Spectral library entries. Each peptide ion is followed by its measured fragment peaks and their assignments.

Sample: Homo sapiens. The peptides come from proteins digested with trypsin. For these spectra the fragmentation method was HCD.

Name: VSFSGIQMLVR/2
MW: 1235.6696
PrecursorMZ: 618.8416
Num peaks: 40
185.165 2
187.107 14 b2+
199.181 5
207.113 21 int SF-CO
227.175 7
235.108 11 int SF
274.119 3 int FSG-H2O
274.187 7 y2+
292.128 3 int FSG
304.128 2
316.166 12 b3-H2O+
326.245 2
358.176 2
361.148 2
377.218 3
387.270 7 y3+
404.225 2
405.211 2 int FSGI
460.215 2 b5-H2O+
474.236 2
516.786 2 y9-H2O++
518.312 16 y4+
538.167 2
629.331 3
646.369 49 y5+
657.463 2
759.455 22 y6+
816.475 71 y7+
842.039 2
876.428 2
879.420 2
892.431 3
903.506 100 y8+
913.494 2
1032.565 3 y9-H2O+
1050.575 48 y9+
1075.705 2
1119.600 6 y10-H2O+
1137.610 39 y10+
1147.585 2
Conf.: high, 99%